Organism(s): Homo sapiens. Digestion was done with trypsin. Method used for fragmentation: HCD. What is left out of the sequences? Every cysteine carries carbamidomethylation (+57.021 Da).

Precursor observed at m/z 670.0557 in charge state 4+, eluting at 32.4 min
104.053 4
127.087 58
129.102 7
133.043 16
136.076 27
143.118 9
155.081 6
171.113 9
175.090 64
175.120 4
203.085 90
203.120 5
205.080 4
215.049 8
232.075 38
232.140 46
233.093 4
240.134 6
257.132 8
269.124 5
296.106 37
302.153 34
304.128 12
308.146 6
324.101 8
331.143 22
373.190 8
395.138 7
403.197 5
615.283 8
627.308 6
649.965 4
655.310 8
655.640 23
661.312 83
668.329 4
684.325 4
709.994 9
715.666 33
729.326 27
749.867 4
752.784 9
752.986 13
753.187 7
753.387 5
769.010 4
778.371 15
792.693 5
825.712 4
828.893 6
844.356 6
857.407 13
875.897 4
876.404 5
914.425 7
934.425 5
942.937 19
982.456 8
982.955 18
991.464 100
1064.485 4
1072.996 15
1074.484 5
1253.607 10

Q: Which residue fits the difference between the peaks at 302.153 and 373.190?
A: The gap is 71.037, which matches alanine (A), residue mass 71.037.

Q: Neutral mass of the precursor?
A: With 1.00728 as the proton mass, (m/z − 1.00728) × 4 = 2676.194 Da.

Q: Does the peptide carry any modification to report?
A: No reportable modification.

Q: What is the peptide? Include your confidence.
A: AMVACYPGNGTGYVRHVDNPNGDGR, firm

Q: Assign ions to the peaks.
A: 104.053 [imm M]; 127.087 [internal PG-CO]; 133.043 [imm C(cam)]; 136.076 [imm Y]; 143.118 [internal VA-CO]; 155.081 [internal PG]; 171.113 [internal VA]; 175.090 [a2]; 175.120 [y1]; 203.085 [b2]; 232.075 [internal AC]; 232.140 [y2]; 269.124 [internal PGN]; 296.106 [internal CY-CO]; 302.153 [b3]; 308.146 [y6++]; 324.101 [internal CY]; 331.143 [internal VAC]; 373.190 [b4]; 395.138 [internal ACY]; 615.283 [y6]; 661.312 [y19+++]; 668.329 [y12++]; 715.666 [y20+++]; 729.326 [y7]; 749.867 [y13++]; 769.010 [y21+++]; 778.371 [y14++]; 792.693 [y22+++]; 825.712 [y23+++]; 828.893 [y15++]; 844.356 [y8]; 857.407 [y16++]; 914.425 [y17++]; 934.425 [y18-NH3++]; 942.937 [y18++]; 982.456 [y19-H2O++]; 982.955 [y19-NH3++]; 991.464 [y19++]; 1064.485 [y20-NH3++]; 1072.996 [y20++]

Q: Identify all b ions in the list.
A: b2, b3 and b4.